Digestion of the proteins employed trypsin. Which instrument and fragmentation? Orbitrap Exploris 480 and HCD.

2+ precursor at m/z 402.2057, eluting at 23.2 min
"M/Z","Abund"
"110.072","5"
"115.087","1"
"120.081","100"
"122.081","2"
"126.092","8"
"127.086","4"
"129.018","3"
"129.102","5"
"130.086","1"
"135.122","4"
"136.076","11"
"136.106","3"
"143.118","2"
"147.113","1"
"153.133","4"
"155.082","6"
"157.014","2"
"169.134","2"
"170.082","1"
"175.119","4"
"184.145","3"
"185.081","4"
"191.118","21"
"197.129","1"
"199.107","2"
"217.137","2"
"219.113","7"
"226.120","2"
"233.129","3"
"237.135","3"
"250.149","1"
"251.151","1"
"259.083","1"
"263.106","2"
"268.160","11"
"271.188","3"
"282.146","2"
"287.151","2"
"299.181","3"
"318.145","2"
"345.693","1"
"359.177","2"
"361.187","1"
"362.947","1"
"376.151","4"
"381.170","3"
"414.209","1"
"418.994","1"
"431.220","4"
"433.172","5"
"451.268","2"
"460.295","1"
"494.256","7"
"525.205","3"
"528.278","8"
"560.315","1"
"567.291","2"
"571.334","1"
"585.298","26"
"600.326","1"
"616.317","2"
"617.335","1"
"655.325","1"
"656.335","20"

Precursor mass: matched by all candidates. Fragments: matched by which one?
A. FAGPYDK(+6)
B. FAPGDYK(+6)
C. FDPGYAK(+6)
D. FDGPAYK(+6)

Answer A: FAGPYDK(+6). Matched b and y ion counts: 7 for A, 5 for B, 3 for C and 3 for D.

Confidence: confident, 99%
What each peak is: {"120.081": "imm(F)", "585.298": "y(5)", "191.118": "a(2)", "656.335": "y(6)", "268.160": "y(2)", "136.076": "imm(Y)", "528.278": "y(4)", "219.113": "b(2)", "155.082": "GP internal", "433.172": "GPYD internal", "135.122": "y(1)-H2O", "127.086": "GP-CO internal", "153.133": "y(1)", "376.151": "PYD internal", "431.220": "y(3)", "136.106": "y(1)-NH3", "318.145": "GPY internal", "567.291": "y(5)-H2O", "226.120": "AGP internal", "250.149": "y(2)-H2O"}